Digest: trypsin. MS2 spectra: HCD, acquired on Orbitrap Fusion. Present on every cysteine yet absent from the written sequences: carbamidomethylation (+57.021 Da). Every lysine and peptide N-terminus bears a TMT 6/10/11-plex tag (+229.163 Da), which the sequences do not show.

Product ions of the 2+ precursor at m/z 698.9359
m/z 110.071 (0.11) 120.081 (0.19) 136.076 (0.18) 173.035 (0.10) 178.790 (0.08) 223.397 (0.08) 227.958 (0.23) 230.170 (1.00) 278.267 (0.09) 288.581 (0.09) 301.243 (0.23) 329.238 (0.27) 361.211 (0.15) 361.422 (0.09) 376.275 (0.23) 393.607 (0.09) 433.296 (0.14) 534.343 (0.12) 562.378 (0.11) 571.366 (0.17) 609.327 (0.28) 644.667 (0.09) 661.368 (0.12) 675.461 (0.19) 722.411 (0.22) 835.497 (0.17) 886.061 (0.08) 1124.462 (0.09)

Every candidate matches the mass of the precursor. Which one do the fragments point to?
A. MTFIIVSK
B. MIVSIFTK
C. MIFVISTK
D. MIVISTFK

A. Ion types: b and y; matched: 7 for A, 2 for B, 2 for C and 2 for D.

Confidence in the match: confident
Labelled peaks: Imm-F = 120.081, intact tag = 230.170, b1 = 361.211, y1 = 376.275, y3 = 562.378, b3 = 609.327, y4 = 675.461, b4 = 722.411, b5 = 835.497